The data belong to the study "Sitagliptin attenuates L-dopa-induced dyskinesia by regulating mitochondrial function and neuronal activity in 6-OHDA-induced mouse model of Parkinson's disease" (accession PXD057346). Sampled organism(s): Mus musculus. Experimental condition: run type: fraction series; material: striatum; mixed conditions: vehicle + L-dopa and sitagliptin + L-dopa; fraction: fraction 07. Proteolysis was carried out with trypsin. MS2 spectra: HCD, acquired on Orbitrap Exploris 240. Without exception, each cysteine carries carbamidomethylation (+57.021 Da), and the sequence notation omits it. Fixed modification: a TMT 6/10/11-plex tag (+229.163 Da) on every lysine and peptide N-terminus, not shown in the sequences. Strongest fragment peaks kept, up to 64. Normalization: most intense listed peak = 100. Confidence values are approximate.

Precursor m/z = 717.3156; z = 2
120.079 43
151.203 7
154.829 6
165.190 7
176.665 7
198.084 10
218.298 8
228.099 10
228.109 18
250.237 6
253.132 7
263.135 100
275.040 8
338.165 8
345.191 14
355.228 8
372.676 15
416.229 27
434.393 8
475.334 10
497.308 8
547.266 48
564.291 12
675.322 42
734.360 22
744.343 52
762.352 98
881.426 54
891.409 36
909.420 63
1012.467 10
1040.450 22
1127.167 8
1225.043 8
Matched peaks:
263.135 y2
345.191 b1
416.229 b2
547.266 b3
675.322 b4
762.352 b5
909.420 b6
1040.450 b7
744.343 b5-H2O
891.409 b6-H2O
734.360 a5
881.426 a6
1012.467 a7
120.079 imm(F)
Rank 1: DAMQSFMMPF (confident, 99%)
Elemental formula: C61[13C]4H97N12[15N]O17S3
Theoretical neutral mass: 1432.6392 Da
Explained intensity: 78%
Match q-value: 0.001
Observed mass: 1432.617 Da
Order not fixed by the main ion series: P9-F10